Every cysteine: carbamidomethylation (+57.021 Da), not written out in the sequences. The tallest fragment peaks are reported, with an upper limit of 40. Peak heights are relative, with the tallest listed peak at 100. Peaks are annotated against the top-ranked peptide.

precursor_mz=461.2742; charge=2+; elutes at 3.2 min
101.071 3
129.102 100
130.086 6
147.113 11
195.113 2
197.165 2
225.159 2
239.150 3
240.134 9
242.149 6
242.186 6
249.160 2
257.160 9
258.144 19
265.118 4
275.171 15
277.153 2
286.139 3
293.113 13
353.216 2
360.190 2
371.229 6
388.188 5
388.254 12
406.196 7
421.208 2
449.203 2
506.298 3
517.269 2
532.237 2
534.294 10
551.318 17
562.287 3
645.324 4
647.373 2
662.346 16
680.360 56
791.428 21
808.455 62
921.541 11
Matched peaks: 147.113 -> y1, 275.171 -> y2, 388.254 -> y3, 551.318 -> y4, 680.360 -> y5, 808.455 -> y6, 242.186 -> b2, 371.229 -> b3, 534.294 -> b4, 647.373 -> b5, 129.102 -> y1-H2O, 130.086 -> y1-NH3, 257.160 -> y2-H2O, 258.144 -> y2-NH3, 662.346 -> y5-H2O, 791.428 -> y6-NH3, 225.159 -> b2-NH3, 353.216 -> b3-H2O, 517.269 -> b4-NH3, 506.298 -> a4, 921.541 -> prec, 242.149 -> internal IQ, 249.160 -> internal YI-CO, 265.118 -> internal EY-CO, 277.153 -> internal YI, 293.113 -> internal EY, 388.188 -> internal EYI-H2O, 406.196 -> internal EYI, 421.208 -> internal KEY, 101.071 -> immonium Q
Top hit: IKEYIQK
Confidence in the match: 0.50
Other candidates: LKEYIQK, probability 0.50
These differ only by I and L, which have the same mass.

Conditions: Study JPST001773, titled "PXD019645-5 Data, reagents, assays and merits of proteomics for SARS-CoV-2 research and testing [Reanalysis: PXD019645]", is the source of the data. Deep-scale proteomes of cell line models used in SARS-CoV-2 research (Calu-3, Caco-2, ACE2-transfected A549, Vero E6) and proteome changes upon viral infection of Vero E6 cells, reanalysed here. Digestion protease: trypsin. Mass spectrometer: Orbitrap Fusion Lumos.